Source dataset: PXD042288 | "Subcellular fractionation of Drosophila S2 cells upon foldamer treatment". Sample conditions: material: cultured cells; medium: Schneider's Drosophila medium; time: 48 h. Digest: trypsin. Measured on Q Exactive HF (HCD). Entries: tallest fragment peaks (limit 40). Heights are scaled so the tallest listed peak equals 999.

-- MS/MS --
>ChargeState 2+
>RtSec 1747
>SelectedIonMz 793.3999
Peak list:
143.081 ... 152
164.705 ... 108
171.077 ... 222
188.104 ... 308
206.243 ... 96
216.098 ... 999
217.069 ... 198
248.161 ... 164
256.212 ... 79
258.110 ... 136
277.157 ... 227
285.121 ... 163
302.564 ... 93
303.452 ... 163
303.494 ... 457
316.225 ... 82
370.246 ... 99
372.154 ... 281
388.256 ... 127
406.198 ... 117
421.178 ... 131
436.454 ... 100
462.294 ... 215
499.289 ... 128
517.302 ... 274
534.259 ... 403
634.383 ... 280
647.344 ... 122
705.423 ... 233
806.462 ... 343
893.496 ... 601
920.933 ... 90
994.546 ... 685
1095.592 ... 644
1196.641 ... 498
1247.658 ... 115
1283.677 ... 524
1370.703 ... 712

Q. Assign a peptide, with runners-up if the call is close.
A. NTSSTTTSTATATITK [very high]

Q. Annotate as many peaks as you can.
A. 248.161: y2; 462.294: y4; 634.383: y6; 705.423: y7; 806.462: y8; 893.496: y9; 994.546: y10; 1095.592: y11; 1196.641: y12; 1283.677: y13; 1370.703: y14; 216.098: b2; 285.121: b3-H2O; 372.154: b4-H2O; 188.104: a2